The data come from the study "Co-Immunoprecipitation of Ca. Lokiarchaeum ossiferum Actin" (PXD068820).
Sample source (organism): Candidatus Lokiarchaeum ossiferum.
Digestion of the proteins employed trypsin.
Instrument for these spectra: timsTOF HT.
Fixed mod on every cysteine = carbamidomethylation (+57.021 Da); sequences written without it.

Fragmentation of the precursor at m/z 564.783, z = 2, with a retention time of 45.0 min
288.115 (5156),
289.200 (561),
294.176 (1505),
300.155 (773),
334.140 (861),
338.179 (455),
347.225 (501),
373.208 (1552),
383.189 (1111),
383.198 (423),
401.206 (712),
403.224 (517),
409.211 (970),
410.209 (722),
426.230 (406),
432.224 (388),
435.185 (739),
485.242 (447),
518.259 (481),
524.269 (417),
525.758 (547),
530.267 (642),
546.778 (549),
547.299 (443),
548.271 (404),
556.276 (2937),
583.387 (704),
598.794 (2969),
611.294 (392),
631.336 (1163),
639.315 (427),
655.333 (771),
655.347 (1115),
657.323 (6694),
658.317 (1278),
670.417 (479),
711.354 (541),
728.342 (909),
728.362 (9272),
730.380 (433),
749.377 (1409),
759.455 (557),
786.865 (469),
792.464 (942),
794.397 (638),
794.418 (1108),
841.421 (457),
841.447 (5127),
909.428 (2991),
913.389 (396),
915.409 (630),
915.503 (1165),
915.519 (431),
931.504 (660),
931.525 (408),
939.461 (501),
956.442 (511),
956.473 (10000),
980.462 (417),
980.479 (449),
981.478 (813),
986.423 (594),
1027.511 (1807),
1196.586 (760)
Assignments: y3 409.211, y4 556.276, y5 657.323, y6 728.362, y7 841.447, y8 956.473, y9 1027.511, b3 288.115, b4 401.206, y5-H2O 639.315, y8-NH3 939.461, b4-H2O 383.189, a4 373.208, ADL internal 300.155, ATFD internal 435.185
Best hit: TADLATFDFK, 99%
PTMs: none; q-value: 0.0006; Organism: Candidatus Lokiarchaeum; Neutral mass: 1127.551 Da; Order not fixed by the main ion series: D8-K10